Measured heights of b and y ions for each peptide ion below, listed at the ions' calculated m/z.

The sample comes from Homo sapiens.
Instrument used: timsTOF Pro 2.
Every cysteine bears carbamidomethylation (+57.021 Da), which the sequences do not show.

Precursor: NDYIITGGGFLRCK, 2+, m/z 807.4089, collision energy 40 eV
393.140 / 92% "b3"
506.225 / 100% "b4"
576.329 / 69% "y4"
619.309 / 52% "b5"
720.356 / 88% "b6"
780.419 / 93% "y6"
837.440 / 47% "y7"
891.421 / 53% "b9"
894.461 / 51% "y8"
995.509 / 21% "y9"
1108.593 / 79% "y10"
1221.677 / 41% "y11"
1384.741 / 69% "y12"

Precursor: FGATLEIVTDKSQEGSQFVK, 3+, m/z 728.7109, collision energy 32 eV
205.097 / 53% "b2"
246.181 / 50% "y2"
276.134 / 39% "b3"
333.184 / 37% "y6^2+"
377.182 / 55% "b4"
393.250 / 35% "y3"
461.735 / 46% "y8^2+"
490.266 / 15% "b5"
569.299 / 36% "y10^2+"
588.319 / 32% "b11^2+"
608.340 / 21% "y5"
619.309 / 30% "b6"
626.812 / 88% "y11^2+"
631.835 / 42% "b12^2+"
665.362 / 21% "y6"
677.336 / 75% "y12^2+"
695.864 / 25% "b13^2+"
726.870 / 60% "y13^2+"
732.393 / 31% "b7"
760.386 / 54% "b14^2+"
783.412 / 85% "y14^2+"
788.896 / 31% "b15^2+"
794.404 / 34% "y7"
831.461 / 26% "b8"
832.412 / 46% "b16^2+"
847.933 / 100% "y15^2+"
896.442 / 34% "b17^2+"
904.475 / 30% "y16^2+"
922.463 / 30% "y8"
932.509 / 40% "b9"
954.999 / 84% "y17^2+"
990.518 / 35% "y18^2+"
1009.495 / 30% "y9"
1019.029 / 55% "y19^2+"
1019.510 / 41% "b19^2+"
1047.536 / 28% "b10"
1137.590 / 18% "y10"
1175.631 / 18% "b11"
1353.664 / 23% "y12"
1452.733 / 30% "y13"
1565.817 / 24% "y14"

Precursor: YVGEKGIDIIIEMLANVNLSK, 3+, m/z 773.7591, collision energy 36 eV
234.145 / 15% "y2"
263.139 / 16% "b2"
347.229 / 13% "y3"
429.756 / 28% "y8^2+"
431.719 / 14% "b8^2+"
449.203 / 10% "b4"
461.272 / 19% "y4"
488.261 / 20% "b9^2+"
495.276 / 15% "y9^2+"
544.803 / 20% "b10^2+"
560.340 / 18% "y5"
577.298 / 18% "b5"
601.345 / 24% "b11^2+"
616.339 / 16% "y11^2+"
634.320 / 12% "b6"
665.866 / 65% "b12^2+"
674.383 / 49% "y6"
731.387 / 19% "b13^2+"
745.420 / 100% "y7"
747.404 / 17% "b7"
787.929 / 16% "b14^2+"
823.447 / 34% "b15^2+"
843.479 / 16% "y15^2+"
858.504 / 56% "y8"
862.430 / 23% "b8"
880.469 / 12% "b16^2+"
930.003 / 23% "b17^2+"
975.515 / 44% "b9"
989.545 / 42% "y9"
1000.558 / 14% "y18^2+"
1029.069 / 13% "y19^2+"
1043.566 / 21% "b19^2+"
1088.599 / 74% "b10"
1118.587 / 19% "y10"
1201.683 / 14% "b11"
1231.672 / 16% "y11"
1330.725 / 12% "b12"
1344.755 / 6% "y12"
1461.766 / 4% "b13"

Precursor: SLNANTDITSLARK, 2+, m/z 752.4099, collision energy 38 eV
303.214 / 56% "y2"
315.166 / 53% "b3"
374.251 / 27% "y3"
386.203 / 55% "b4"
487.335 / 19% "y4"
574.367 / 28% "y5"
601.294 / 28% "b6"
675.415 / 100% "y6"
716.321 / 12% "b7"
788.499 / 19% "y7"
829.405 / 15% "b8"
903.526 / 47% "y8"
930.453 / 11% "b9"
1004.573 / 35% "y9"
1118.616 / 29% "y10"
1189.654 / 24% "y11"
1303.696 / 41% "y12"

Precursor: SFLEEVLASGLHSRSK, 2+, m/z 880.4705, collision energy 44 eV
477.234 / 71% "b4"
477.278 / 85% "y4"
606.277 / 77% "b5"
614.337 / 28% "y5"
705.345 / 100% "b6"
784.442 / 85% "y7"
818.429 / 42% "b7"
871.474 / 87% "y8"
942.512 / 48% "y9"
1055.596 / 26% "y10"
1154.664 / 28% "y11"
1283.707 / 15% "y12"
1412.749 / 18% "y13"
1526.796 / 33% "b14"

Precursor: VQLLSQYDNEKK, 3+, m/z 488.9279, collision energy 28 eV
275.208 / 25% "y2"
341.218 / 32% "b3"
404.250 / 44% "y3"
506.241 / 50% "y8^2+"
518.293 / 82% "y4"
562.783 / 100% "y9^2+"
619.325 / 54% "y10^2+"
633.320 / 40% "y5"
669.393 / 30% "b6"
796.384 / 41% "y6"
924.442 / 54% "y7"
1011.474 / 66% "y8"
1124.558 / 27% "y9"
1237.642 / 27% "y10"

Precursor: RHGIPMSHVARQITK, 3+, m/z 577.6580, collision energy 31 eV
476.788 / 80% "y8^2+"
520.304 / 100% "y9^2+"
716.441 / 99% "y6"
719.403 / 94% "y13^2+"
742.407 / 50% "b13^2+"
779.398 / 60% "b7"
787.933 / 97% "y14^2+"
792.931 / 72% "b14^2+"
815.510 / 55% "y7"
952.569 / 33% "y8"

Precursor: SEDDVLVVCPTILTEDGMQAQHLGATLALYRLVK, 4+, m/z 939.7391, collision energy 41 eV
359.265 / 55% "y3"
447.136 / 51% "b4"
546.204 / 100% "b5"
659.288 / 41% "b6"
659.416 / 40% "y12^2+"
758.357 / 10% "b7"
857.425 / 35% "b8"
862.551 / 25% "y7"
891.523 / 37% "y16^2+"
975.635 / 28% "y8"
985.554 / 37% "y18^2+"
1017.456 / 36% "b9"
1114.509 / 37% "b10"
1158.112 / 31% "y21^2+"
1204.741 / 33% "y11"
1214.655 / 45% "y22^2+"
1215.556 / 28% "b11"
1370.247 / 41% "y25^2+"
1447.699 / 32% "b27^2+"
1450.262 / 42% "y26^2+"
1454.884 / 32% "y13"
1499.796 / 40% "y27^2+"

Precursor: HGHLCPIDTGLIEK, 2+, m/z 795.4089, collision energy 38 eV
195.088 / 96% "b2"
276.155 / 73% "y2"
332.147 / 85% "b3"
389.239 / 83% "y3"
445.231 / 79% "b4"
605.261 / 25% "b5"
660.393 / 64% "y6"
775.420 / 100% "y7"
815.398 / 76% "b7"
930.425 / 54% "b8"
985.556 / 60% "y9"
1031.473 / 43% "b9"
1088.494 / 24% "b10"
1145.587 / 55% "y10"
1201.578 / 71% "b11"
1258.671 / 57% "y11"